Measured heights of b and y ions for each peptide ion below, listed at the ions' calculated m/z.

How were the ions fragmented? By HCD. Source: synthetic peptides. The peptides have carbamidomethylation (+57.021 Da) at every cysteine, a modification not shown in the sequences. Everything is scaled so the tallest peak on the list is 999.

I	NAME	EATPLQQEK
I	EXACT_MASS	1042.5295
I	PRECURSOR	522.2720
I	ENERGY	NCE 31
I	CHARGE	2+
'147.11': 61 <y1>
'201.09': 196 <b2>
'276.16': 38 <y2>
'302.13': 58 <b3>
'323.18': 10 <y5²⁺>
'371.71': 924 <y6²⁺>
'404.21': 101 <y3>
'422.23': 177 <y7²⁺>
'532.27': 205 <y4>
'645.36': 217 <y5>
'742.41': 999 <y6>
'843.46': 150 <y7>
'914.49': 13 <y8>

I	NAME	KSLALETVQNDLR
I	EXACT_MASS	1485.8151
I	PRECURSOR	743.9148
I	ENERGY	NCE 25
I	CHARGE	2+
'175.12': 113 <y1>
'216.13': 93 <b2>
'288.20': 999 <y2>
'329.22': 90 <b3>
'400.26': 234 <b4>
'403.23': 59 <y3>
'513.34': 340 <b5>
'517.27': 93 <y4>
'636.35': 29 <y11²⁺>
'642.38': 240 <b6>
'645.33': 251 <y5>
'679.87': 88 <y12²⁺>
'842.50': 119 <b8>
'845.45': 424 <y7>
'970.56': 52 <b9>
'974.49': 640 <y8>
'1084.60': 23 <b10>
'1087.57': 510 <y9>
'1158.61': 308 <y10>
'1199.63': 571 <b11>
'1271.70': 168 <y11>
'1312.71': 43 <b12>
'1358.73': 325 <y12>

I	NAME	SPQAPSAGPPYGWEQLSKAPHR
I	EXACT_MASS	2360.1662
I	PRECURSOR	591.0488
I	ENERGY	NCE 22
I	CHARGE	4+
'175.12': 8 <y1>
'185.09': 12 <b2>
'313.15': 14 <b3>
'384.19': 87 <b4>
'409.23': 20 <y3>
'417.89': 6 <y10³⁺>
'436.90': 9 <y11³⁺>
'468.77': 14 <y8²⁺>
'480.27': 12 <y4>
'481.24': 6 <b5>
'523.60': 35 <y13³⁺>
'533.29': 22 <y9²⁺>
'555.95': 697 <y14³⁺>
'568.27': 36 <b6>
'574.96': 173 <y15³⁺>
'598.64': 8 <y16³⁺>
'626.33': 75 <y10²⁺>
'639.31': 61 <b7>
'654.84': 259 <y11²⁺>
'660.00': 111 <y18³⁺>
'683.68': 24 <y19³⁺>
'695.39': 10 <y6>
'696.33': 625 <b8>
'736.38': 167 <y12²⁺>
'784.90': 999 <y13²⁺>
'793.38': 21 <b9>
'833.43': 93 <y14²⁺>
'861.94': 28 <y15²⁺>

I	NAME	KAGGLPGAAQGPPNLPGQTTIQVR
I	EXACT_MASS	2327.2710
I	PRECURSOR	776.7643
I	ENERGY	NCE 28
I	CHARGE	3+
'175.12': 36 <y1>
'200.14': 12 <b2>
'257.16': 7 <b3>
'274.19': 21 <y2>
'314.18': 14 <b4>
'326.69': 5 <b8²⁺>
'362.21': 16 <b9²⁺>
'402.25': 49 <y3>
'423.25': 14 <y7²⁺>
'426.24': 17 <b10²⁺>
'427.27': 265 <b5>
'454.75': 60 <b11²⁺>
'500.28': 497 <y9²⁺>
'503.28': 47 <b12²⁺>
'515.33': 25 <y4>
'524.32': 17 <b6>
'551.80': 25 <b13²⁺>
'556.82': 68 <y10²⁺>
'581.34': 25 <b7>
'608.83': 134 <b14²⁺>
'616.38': 58 <y5>
'652.38': 87 <b8>
'662.37': 18 <y12²⁺>
'665.37': 349 <b15²⁺>
'710.90': 254 <y13²⁺>
'717.43': 99 <y6>
'723.41': 80 <b9>
'739.41': 71 <y14²⁺>
'803.44': 8 <y15²⁺>
'806.43': 16 <b18²⁺>
'838.96': 7 <y16²⁺>
'845.48': 34 <y7>
'851.47': 165 <b10>
'902.51': 103 <y8>
'908.49': 234 <b11>
'951.51': 76 <y19²⁺>
'999.56': 999 <y9>
'1005.55': 18 <b12>
'1112.64': 41 <y10>
'1216.64': 44 <b14>
'1226.69': 20 <y11>
'1323.74': 85 <y12>
'1329.73': 141 <b15>
'1420.79': 14 <y13>
'1477.81': 13 <y14>

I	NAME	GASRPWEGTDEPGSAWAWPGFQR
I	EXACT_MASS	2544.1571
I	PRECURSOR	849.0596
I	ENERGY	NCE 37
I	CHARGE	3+
'129.07': 28 <b2>
'175.12': 304 <y1>
'216.10': 26 <b3>
'302.66': 84 <y5²⁺>
'303.18': 48 <y2>
'372.20': 158 <b4>
'395.70': 19 <y6²⁺>
'421.20': 34 <b8²⁺>
'450.25': 69 <y3>
'507.27': 137 <y4>
'604.32': 999 <y5>
'655.33': 41 <b6>
'680.33': 22 <y12²⁺>
'784.37': 126 <b7>
'790.40': 372 <y6>
'841.40': 53 <b8>
'861.44': 391 <y7>
'878.39': 21 <b17²⁺>
'942.44': 46 <b9>
'1047.52': 196 <y8>
'1057.47': 370 <b10>
'1118.55': 74 <y9>
'1186.51': 248 <b11>
'1205.59': 23 <y10>
'1262.61': 37 <y11>
'1359.66': 81 <y12>
'1498.66': 59 <b15>

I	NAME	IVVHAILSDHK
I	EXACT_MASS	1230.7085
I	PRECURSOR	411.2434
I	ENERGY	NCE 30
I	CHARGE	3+
'147.11': 366 <y1>
'213.16': 206 <b2>
'225.15': 37 <b4²⁺>
'284.17': 573 <y2>
'300.16': 42 <y5²⁺>
'399.20': 77 <y3>
'449.29': 91 <b4>
'460.75': 999 <y8²⁺>
'486.23': 333 <y4>
'510.29': 429 <y9²⁺>
'520.32': 330 <b5>
'559.82': 507 <y10²⁺>
'599.31': 354 <y5>
'633.41': 187 <b6>
'712.40': 273 <y6>
'783.44': 643 <y7>
'920.49': 118 <y8>

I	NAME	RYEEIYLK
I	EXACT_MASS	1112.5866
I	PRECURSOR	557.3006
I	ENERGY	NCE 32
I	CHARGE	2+
'147.11': 572 <y1>
'260.20': 337 <y2>
'289.63': 10 <b4²⁺>
'320.17': 11 <b2>
'346.17': 13 <b5²⁺>
'423.26': 104 <y3>
'427.71': 14 <b6²⁺>
'449.21': 51 <b3>
'484.25': 4 <b7²⁺>
'536.34': 49 <y4>
'578.26': 432 <b4>
'665.39': 16 <y5>
'691.34': 798 <b5>
'794.43': 9 <y6>
'854.40': 999 <b6>
'957.49': 15 <y7>
'967.49': 387 <b7>

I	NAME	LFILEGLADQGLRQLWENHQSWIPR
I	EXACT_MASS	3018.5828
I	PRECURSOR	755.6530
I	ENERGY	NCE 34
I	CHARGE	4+
'175.12': 231 <y1>
'261.16': 999 <b2>
'272.17': 306 <y2>
'374.24': 269 <b3>
'385.26': 101 <y3>
'462.25': 111 <y7²⁺>
'571.34': 85 <y4>
'658.37': 228 <y5>
'683.36': 130 <y16³⁺>
'745.40': 120 <b19³⁺>
'783.07': 93 <y19³⁺>
'786.43': 195 <y6>
'802.08': 417 <y20³⁺>
'875.45': 117 <y13²⁺>
'882.79': 238 <y22³⁺>
'920.48': 138 <y23³⁺>
'923.48': 81 <y7>
'960.50': 95 <y15²⁺>
'1024.53': 84 <y16²⁺>
'1082.05': 86 <y17²⁺>
'1117.56': 135 <y18²⁺>
'1117.59': 135 <b19²⁺>
'1202.62': 132 <y20²⁺>
'1267.14': 107 <y21²⁺>

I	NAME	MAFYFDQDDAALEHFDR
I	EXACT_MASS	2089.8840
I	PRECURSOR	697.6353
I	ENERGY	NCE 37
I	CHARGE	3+
'175.12': 979 <y1>
'203.08': 948 <b2>
'219.11': 105 <y3²⁺>
'287.64': 107 <y4²⁺>
'350.15': 554 <b3>
'437.21': 319 <y3>
'574.27': 999 <y4>
'703.32': 466 <y5>
'816.40': 764 <y6>
'887.44': 782 <y7>
'958.47': 631 <y8>
'1073.50': 377 <y9>
'1188.53': 484 <y10>
'1431.61': 259 <y12>

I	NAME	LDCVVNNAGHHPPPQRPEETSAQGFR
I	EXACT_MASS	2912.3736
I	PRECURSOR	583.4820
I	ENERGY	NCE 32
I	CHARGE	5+
'175.12': 86 <y1>
'229.12': 121 <b2>
'254.14': 7 <y4²⁺>
'289.66': 8 <y5²⁺>
'322.19': 28 <y2>
'379.21': 241 <y3>
'389.15': 186 <b3>
'488.22': 83 <b4>
'507.27': 182 <y4>
'533.93': 66 <y14³⁺>
'546.26': 16 <b15³⁺>
'561.26': 21 <y10²⁺>
'566.28': 121 <y15³⁺>
'578.30': 75 <y5>
'587.29': 44 <b5>
'609.28': 16 <b11²⁺>
'611.97': 42 <y16³⁺>
'657.66': 9 <y17³⁺>
'657.80': 7 <b12²⁺>
'665.34': 73 <y6>
'676.66': 26 <y18³⁺>
'700.34': 61 <y19³⁺>
'701.33': 50 <b6>
'703.34': 37 <y12²⁺>
'716.67': 10 <b19³⁺>
'738.36': 77 <y20³⁺>
'750.36': 15 <b20³⁺>
'751.87': 128 <y13²⁺>
'766.38': 23 <y7>
'776.37': 203 <y21³⁺>
'800.40': 166 <y14²⁺>
'803.05': 10 <b22³⁺>
'809.40': 205 <y22³⁺>
'815.37': 20 <b7>
'818.89': 19 <b15²⁺>
'842.42': 53 <y23³⁺>
'848.92': 999 <y15²⁺>
'895.43': 16 <y8>
'917.45': 146 <y16²⁺>
'943.43': 11 <b9>
'1014.49': 19 <y18²⁺>
'1080.49': 11 <b10>
'1121.52': 19 <y10>

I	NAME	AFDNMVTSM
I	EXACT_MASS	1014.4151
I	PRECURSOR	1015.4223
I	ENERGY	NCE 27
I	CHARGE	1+
'150.06': 10 <y1>
'219.11': 73 <b2>
'237.09': 56 <y2>
'334.14': 93 <b3>
'338.14': 53 <y3>
'437.21': 33 <y4>
'448.18': 264 <b4>
'568.25': 37 <y5>
'579.22': 999 <b5>
'678.29': 342 <b6>
'682.29': 12 <y6>
'779.34': 140 <b7>
'866.37': 58 <b8>

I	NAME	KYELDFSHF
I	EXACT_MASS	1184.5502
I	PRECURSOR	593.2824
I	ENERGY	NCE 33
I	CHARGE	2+
'166.09': 112 <y1>
'292.17': 152 <b2>
'303.15': 999 <y2>
'390.18': 422 <y3>
'421.21': 99 <b3>
'510.74': 119 <b8²⁺>
'534.29': 57 <b4>
'537.25': 281 <y4>
'649.32': 135 <b5>
'652.27': 279 <y5>
'765.36': 332 <y6>
'796.39': 68 <b6>
'883.42': 299 <b7>
'894.40': 507 <y7>
'1020.48': 30 <b8>
'1057.46': 547 <y8>

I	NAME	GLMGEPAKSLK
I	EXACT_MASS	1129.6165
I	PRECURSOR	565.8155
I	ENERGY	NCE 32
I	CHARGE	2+
'147.11': 150 <y1>
'171.11': 262 <b2>
'260.20': 26 <y2>
'302.15': 51 <b3>
'322.21': 76 <y6²⁺>
'347.23': 100 <y3>
'359.17': 80 <b4>
'386.73': 5 <y7²⁺>
'415.24': 73 <y8²⁺>
'475.32': 69 <y4>
'480.76': 565 <y9²⁺>
'488.22': 28 <b5>
'492.76': 15 <b10²⁺>
'537.30': 47 <y10²⁺>
'546.36': 38 <y5>
'643.41': 999 <y6>
'656.31': 12 <b7>
'772.46': 87 <y7>
'784.40': 8 <b8>
'829.48': 758 <y8>
'871.43': 39 <b9>
'960.52': 427 <y9>
'984.52': 42 <b10>